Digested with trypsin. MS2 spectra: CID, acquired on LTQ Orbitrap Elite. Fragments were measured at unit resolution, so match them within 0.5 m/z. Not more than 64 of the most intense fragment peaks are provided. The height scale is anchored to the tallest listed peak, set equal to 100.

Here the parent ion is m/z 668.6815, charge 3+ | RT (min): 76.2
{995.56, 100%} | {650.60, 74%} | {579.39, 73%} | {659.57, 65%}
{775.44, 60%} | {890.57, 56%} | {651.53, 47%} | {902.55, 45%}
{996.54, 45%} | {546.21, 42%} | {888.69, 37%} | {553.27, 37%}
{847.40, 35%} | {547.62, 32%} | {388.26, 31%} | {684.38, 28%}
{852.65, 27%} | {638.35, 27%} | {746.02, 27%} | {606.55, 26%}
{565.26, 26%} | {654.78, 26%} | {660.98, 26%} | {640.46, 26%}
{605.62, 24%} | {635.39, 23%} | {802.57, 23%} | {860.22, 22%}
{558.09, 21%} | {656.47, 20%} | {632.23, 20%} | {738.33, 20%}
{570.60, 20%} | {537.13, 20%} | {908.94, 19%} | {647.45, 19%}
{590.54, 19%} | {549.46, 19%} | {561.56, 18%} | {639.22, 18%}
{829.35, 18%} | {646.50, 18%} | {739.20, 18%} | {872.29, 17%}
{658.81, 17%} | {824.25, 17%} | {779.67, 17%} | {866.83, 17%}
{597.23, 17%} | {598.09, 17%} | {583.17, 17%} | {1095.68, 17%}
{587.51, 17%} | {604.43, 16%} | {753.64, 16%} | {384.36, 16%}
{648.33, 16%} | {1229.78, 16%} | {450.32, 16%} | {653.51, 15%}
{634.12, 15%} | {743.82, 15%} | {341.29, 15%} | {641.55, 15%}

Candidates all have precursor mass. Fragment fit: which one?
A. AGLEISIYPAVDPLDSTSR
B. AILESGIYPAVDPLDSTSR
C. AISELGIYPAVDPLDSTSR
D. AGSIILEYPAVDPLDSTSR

C, peptide AISELGIYPAVDPLDSTSR.

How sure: 99%
Fragment assignments: 388.26 -> y7^2, 450.32 -> y4, 553.27 -> b6-H2O, 558.09 -> b11^2, 565.26 -> y5, 579.39 -> y11^2, 606.55 -> b12-H2O^2, 660.98 -> y12^2, 684.38 -> b7, 746.02 -> y14^2, 775.44 -> y7, 802.57 -> y15^2, 847.40 -> b8, 890.57 -> y8, 1229.78 -> b12